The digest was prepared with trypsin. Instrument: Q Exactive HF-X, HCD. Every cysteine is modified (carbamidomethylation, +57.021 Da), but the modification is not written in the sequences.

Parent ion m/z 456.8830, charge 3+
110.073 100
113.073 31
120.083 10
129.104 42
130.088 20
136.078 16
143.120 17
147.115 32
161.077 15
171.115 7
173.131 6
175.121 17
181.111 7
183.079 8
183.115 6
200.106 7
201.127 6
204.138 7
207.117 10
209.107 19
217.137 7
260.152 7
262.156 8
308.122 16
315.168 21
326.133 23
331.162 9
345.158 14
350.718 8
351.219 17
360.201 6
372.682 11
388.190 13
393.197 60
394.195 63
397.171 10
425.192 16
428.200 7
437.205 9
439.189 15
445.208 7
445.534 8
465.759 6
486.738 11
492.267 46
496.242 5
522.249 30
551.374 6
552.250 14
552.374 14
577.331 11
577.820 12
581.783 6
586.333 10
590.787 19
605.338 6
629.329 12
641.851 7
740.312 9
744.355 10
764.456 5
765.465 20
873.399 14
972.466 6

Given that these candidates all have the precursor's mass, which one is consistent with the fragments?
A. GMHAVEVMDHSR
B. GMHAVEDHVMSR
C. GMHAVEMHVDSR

Option B: GMHAVEDHVMSR. b and y ion matches: 15 for A, 18 for B and 13 for C.

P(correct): 0.99
Ions assigned:
| m/z | ion |
|---|---|
| 110.07 | imm. H |
| 394.20 | y10(3+) |
| 393.20 | y3 |
| 492.27 | y4 |
| 326.13 | b3 |
| 315.17 | y5(2+) |
| 209.11 | HA internal |
| 590.79 | y10(2+) |
| 175.12 | y1 |
| 143.12 | AV-CO internal |
| 308.12 | b3-H2O |
| 161.08 | a2 |
| 439.19 | b8(2+) |
| 873.40 | y7 |
| 629.33 | y5 |
| 486.74 | y8(2+) |
| 372.68 | y6(2+) |
| 397.17 | b4 |
| 744.36 | y6 |
| 740.31 | b7 |
| 437.21 | y7(2+) |
| 262.16 | y2 |
| 171.12 | AV internal |
| 428.20 | y7-H2O(2+) |
| 181.11 | HA-CO internal |
| 972.47 | y8 |
| 581.78 | y10-H2O(2+) |
| 496.24 | b5 |